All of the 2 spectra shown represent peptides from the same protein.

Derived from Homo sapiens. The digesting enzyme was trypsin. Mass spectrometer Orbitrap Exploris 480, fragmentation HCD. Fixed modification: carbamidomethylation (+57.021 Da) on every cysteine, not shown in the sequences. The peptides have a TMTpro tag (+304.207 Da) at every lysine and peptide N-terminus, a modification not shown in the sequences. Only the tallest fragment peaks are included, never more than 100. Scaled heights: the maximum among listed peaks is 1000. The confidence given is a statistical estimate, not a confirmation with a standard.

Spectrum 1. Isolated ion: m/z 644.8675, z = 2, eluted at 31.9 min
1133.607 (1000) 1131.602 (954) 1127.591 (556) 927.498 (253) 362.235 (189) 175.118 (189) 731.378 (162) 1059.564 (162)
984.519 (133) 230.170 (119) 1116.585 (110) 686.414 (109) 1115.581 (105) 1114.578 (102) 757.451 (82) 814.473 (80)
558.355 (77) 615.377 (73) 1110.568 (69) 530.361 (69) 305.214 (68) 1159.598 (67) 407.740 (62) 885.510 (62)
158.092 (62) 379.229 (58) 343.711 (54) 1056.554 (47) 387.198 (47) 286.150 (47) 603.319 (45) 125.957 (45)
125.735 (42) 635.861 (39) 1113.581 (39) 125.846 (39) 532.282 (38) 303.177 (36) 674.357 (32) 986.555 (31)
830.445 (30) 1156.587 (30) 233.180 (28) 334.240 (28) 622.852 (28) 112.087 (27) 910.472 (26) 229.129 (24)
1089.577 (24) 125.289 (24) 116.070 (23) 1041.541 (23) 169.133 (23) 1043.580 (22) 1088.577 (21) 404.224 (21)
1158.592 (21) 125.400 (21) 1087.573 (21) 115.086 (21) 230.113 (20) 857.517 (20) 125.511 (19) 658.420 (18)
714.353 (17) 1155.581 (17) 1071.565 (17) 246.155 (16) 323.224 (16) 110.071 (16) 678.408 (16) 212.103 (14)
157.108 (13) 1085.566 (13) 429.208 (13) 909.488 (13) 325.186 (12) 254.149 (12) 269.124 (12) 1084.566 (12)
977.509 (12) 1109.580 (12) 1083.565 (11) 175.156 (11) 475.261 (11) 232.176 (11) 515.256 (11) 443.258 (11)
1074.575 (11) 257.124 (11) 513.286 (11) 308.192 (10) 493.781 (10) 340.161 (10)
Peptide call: GPVGAAGATGAR (prob. 0.99)
Marked peaks: y11 at 927.498; b1 at 362.235; y1 at 175.118; y9 at 731.378; b5 at 686.414; b6 at 757.451; b7 at 814.473; b3 at 558.355; b4 at 615.377; a3 at 530.361; whole tag at 305.214; b8 at 885.510; y1-NH3 at 158.092; y4-NH3 at 387.198; y3-NH3 at 286.150; y7 at 603.319; precursor-H2O^2 at 635.861; y6 at 532.282; y3 at 303.177; y8 at 674.357; b9 at 986.555; y10 at 830.445; a1 at 334.240; imm(R-NH3) at 112.087; y11-NH3 at 910.472; y2-NH3 at 229.129; b10 at 1043.580; y4 at 404.224; internal GAT at 230.113; a8 at 857.517; a5 at 658.420; y9-NH3 at 714.353; y2 at 246.155; internal GAT-H2O at 212.103; y1-H2O at 157.108; y11-H2O at 909.488; internal PVGA at 325.186; internal PVG at 254.149; y5 at 475.261; y6-NH3 at 515.256; internal GAAG at 257.124

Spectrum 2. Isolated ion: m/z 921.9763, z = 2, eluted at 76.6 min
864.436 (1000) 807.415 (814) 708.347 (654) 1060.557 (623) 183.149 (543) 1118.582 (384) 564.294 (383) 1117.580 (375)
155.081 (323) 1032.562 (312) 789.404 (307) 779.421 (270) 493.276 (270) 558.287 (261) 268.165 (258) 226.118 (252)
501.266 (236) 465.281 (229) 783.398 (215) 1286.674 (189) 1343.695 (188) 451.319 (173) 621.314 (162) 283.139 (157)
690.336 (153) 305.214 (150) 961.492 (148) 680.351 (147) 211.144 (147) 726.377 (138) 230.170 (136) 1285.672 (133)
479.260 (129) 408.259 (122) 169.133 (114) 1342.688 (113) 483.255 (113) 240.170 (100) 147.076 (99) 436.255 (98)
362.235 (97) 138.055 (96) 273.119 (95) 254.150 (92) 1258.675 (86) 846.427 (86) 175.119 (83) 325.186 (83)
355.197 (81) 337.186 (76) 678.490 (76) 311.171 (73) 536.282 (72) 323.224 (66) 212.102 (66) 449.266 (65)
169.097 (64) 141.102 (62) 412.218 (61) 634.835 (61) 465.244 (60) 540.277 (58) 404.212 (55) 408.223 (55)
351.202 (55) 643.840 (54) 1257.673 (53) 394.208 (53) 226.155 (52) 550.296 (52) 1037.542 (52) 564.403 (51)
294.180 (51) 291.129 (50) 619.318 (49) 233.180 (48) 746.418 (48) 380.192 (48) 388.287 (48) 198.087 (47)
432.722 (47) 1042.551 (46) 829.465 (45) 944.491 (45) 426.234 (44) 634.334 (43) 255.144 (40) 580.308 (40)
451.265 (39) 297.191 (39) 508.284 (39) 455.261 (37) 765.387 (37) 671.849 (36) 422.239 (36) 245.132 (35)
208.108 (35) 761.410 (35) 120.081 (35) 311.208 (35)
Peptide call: GSDGSVGPVGPAGPIGSAG (prob. 0.99)
Marked peaks: b7 at 864.436; b6 at 807.415; b5 at 708.347; b9 at 1060.557; internal PI-CO at 183.149; b10 M+1 at 1118.582; b3 at 564.294; b10 at 1117.580; internal GP at 155.081; a9 at 1032.562; b6-H2O at 789.404; a6 at 779.421; internal PAGPIG at 493.276; y7 at 558.287; internal GPI at 268.165; internal GPA at 226.118; y6 at 501.266; y10 at 783.398; b12 M+1 at 1286.674; b4 at 621.314; internal GPAG at 283.139; b5-H2O at 690.336; whole tag at 305.214; b8 at 961.492; a5 at 680.351; internal PI at 211.144; y9 at 726.377; b12 at 1285.672; internal PVGPAG at 479.260; b13 at 1342.688; y6-H2O at 483.255; y2 at 147.076; internal PAGPI at 436.255; b1 at 362.235; y4-H2O at 273.119; internal VGP at 254.150; b7-H2O at 846.427; internal VGPA at 325.186; internal PIGS at 355.197; internal GPVG at 311.171; b2 at 449.266; internal PA at 169.097; internal PA-CO at 141.102; y7-H2O at 540.277; y5 at 404.212; internal PVGP at 351.202; a12 at 1257.673; y4 at 291.129; b9-H2O at 1042.551; internal PIGSA at 426.234; y10-H2O at 765.387; internal PVGPA at 422.239

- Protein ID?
  Collagen alpha-2(I) chain (COL1A2, P08123).

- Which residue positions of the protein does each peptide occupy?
  GSDGSVGPVGPAGPIGSAG (235-253), GPVGAAGATGAR (331-342).

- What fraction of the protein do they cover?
  31 of 1366 residues; coverage 2%.